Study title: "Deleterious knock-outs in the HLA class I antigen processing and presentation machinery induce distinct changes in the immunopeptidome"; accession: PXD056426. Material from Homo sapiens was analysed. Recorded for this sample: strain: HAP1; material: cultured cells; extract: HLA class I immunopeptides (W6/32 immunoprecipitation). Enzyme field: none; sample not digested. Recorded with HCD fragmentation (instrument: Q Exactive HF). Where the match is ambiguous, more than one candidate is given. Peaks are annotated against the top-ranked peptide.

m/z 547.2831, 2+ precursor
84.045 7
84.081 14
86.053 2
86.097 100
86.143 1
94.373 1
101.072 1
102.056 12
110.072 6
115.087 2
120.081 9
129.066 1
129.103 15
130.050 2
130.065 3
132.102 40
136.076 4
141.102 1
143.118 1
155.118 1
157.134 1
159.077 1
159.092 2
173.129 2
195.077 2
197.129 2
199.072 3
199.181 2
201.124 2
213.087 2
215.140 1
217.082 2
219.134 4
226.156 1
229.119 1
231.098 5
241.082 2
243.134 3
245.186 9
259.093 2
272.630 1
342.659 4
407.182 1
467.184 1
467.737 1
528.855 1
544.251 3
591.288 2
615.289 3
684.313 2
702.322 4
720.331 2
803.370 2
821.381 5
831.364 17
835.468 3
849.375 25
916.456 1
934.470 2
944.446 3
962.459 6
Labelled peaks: 132.102: y(1), 245.186: y(2), 835.468: y(7), 259.093: b(2), 720.331: b(6), 849.375: b(7), 962.459: b(8), 241.082: b(2)-18, 544.251: b(4)-18, 272.630: b(4)-18^2, 615.289: b(5)-18, 702.322: b(6)-18, 831.364: b(7)-18, 944.446: b(8)-18, 102.056: a(1), 231.098: a(2), 821.381: a(7), 934.470: a(8), 159.077: internal-AS, 199.072: internal-SE-18, 215.140: internal-EL-28, 217.082: internal-SE, 243.134: internal-EL, 84.045: E-18 immonium, 86.097: L/I immonium, 120.081: F immonium
Best match: EEFRASELL
Reliability: 99%
Mods: none; Chemical formula: C48H76N12O17; Error: +5.9 ppm; Share of listed intensity explained: 74%; Bonds covered: 4 of 8; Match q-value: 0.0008; Source protein: RNA helicase aquarius (AQR, O60306); Protein positions: 1009-1017; Protein's organism: Homo sapiens; Residues whose order the peaks leave open: F3-S6